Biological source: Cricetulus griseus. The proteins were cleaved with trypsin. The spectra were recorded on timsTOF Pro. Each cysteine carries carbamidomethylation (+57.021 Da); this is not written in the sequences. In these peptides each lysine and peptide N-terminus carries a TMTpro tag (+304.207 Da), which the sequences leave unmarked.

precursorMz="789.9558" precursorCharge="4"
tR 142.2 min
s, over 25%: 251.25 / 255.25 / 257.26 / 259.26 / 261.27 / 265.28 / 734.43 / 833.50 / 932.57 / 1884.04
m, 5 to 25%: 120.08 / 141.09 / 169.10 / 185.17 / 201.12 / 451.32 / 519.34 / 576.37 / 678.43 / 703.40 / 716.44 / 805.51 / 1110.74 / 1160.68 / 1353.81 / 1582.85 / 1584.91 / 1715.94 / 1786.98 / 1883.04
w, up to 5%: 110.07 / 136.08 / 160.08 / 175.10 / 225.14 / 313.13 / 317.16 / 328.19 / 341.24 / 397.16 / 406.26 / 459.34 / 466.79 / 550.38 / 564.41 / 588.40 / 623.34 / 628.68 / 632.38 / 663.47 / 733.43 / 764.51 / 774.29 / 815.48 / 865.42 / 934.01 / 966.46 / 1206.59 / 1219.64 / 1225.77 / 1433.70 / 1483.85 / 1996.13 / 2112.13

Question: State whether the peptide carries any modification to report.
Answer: Modifications to report: none.

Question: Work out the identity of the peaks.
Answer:
451.32 → y1
564.41 → y2
678.43 → y3
1110.74 → y4
1225.77 → y5
1483.85 → y7
1584.91 → y8
1715.94 → y9
1786.98 → y10
1884.04 → y11
628.68 → y11^3
2112.13 → y13
406.26 → b1
519.34 → b2
576.37 → b3
734.43 → b5
833.50 → b6
932.57 → b7
1160.68 → b9
733.43 → y7-H2O^2
934.01 → y11-NH3^2
716.44 → b5-H2O
815.48 → b6-H2O
805.51 → a6
328.19 → VID internal

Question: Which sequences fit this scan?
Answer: TIGTGVVIDIPAMTEEDKNIK
ID confidence: 99%
Other contenders: none found

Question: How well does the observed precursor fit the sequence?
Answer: Expected m/z 789.9556; deviation +0.2 ppm.

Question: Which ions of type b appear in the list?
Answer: b1, b2, b3, b5, b6, b7 and b9.

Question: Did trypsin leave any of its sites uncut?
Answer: 1 left uncut: after K18.

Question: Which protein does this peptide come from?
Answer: Elongation factor Tu (H671_3g10221, A0A061IAR7), residues 436 to 456 (other genes whose proteins hold it: 1).